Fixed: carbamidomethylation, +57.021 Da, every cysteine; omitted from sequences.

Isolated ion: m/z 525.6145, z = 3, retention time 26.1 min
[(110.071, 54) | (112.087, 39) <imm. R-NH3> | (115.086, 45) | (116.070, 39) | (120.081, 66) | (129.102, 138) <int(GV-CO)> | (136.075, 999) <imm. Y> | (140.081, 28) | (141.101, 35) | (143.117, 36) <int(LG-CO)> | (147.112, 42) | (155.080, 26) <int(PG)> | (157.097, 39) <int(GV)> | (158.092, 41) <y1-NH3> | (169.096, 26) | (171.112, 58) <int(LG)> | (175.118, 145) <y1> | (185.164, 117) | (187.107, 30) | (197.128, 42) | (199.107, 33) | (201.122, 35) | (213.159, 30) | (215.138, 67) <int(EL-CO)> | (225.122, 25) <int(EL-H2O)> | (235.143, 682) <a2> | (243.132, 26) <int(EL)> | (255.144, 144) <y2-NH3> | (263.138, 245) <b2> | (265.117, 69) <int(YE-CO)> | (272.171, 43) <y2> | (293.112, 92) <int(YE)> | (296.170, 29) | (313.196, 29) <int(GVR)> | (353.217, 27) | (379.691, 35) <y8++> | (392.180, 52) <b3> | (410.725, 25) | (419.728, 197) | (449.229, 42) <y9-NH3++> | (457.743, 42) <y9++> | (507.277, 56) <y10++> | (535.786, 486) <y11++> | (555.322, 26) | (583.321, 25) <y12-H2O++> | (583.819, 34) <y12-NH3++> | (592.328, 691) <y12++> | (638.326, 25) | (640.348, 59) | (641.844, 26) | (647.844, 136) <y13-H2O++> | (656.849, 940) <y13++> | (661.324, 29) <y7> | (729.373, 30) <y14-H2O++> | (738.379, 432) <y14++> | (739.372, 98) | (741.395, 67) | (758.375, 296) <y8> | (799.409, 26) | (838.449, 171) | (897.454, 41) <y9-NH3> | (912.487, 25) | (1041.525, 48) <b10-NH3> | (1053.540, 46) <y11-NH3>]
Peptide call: VYELGVRPGSSASPR 99%
Mass error: +0.3 ppm
Intensity explained: 82%
Backbone bonds with an ion: 10 of 14
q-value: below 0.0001
Protein: Uncharacterized protein (PHATRDRAFT_47461, B7G3G2)
Location: 132-146
Species: Phaeodactylum tricornutum
Neutral mass: 1573.822 Da

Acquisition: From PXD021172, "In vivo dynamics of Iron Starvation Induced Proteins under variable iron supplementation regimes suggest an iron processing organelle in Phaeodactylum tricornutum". This sample is of Phaeodactylum tricornutum origin. Recorded for this sample: material: cells. Cleavage enzyme: trypsin. Spectra from Q Exactive Plus.